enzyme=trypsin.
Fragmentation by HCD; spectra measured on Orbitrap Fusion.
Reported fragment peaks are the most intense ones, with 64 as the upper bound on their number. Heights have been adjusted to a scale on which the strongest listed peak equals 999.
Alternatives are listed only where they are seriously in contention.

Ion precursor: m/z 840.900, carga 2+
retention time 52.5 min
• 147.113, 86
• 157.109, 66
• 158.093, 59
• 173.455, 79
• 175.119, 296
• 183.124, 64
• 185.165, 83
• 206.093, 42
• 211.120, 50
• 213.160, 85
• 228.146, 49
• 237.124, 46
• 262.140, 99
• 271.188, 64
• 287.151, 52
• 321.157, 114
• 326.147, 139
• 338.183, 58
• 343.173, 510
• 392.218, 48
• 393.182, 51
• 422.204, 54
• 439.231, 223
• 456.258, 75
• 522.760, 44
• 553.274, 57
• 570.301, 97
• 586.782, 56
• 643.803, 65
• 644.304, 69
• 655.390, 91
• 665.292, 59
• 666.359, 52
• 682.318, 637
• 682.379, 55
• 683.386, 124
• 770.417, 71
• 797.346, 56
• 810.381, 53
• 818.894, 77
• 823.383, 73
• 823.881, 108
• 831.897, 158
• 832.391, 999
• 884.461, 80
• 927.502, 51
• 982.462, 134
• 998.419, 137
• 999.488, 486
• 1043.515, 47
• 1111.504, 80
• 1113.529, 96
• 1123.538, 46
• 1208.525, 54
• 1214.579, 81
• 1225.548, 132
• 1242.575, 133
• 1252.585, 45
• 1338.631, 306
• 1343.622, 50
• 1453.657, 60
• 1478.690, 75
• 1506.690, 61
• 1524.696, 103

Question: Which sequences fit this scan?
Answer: RADLNLSNDNETYR
Probability correct: 0.99

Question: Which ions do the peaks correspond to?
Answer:
157.109	y1-H2O
158.093	y1-NH3
175.119	y1
211.120	b2-NH3
228.146	b2
321.157	y2-NH3
326.147	b3-NH3
338.183	y2
343.173	b3
422.204	y3-NH3
439.231	y3
456.258	b4
553.274	b5-NH3
570.301	b5
655.390	a6
665.292	y5-NH3
666.359	b6-NH3
682.318	y5
683.386	b6
770.417	b7
797.346	y6
831.897	parent-H2O^2+
832.391	parent-NH3^2+
884.461	b8
982.462	b9-NH3
998.419	y8
999.488	b9
1111.504	y9
1113.529	b10
1208.525	y10-NH3
1214.579	a11
1225.548	y10
1242.575	b11
1338.631	y11
1343.622	b12
1453.657	y12
1478.690	a13
1506.690	b13
1524.696	y13

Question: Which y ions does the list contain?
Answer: y1, y2, y3, y5, y6, y8, y9, y10, y11, y12 and y13.

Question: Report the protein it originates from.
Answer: Organic solvent tolerance protein OstA (HMPREF0397_0253, D5RAL8), residues 585 to 598.

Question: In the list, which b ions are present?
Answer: b2, b3, b4, b5, b6, b7, b8, b9, b10, b11, b12 and b13.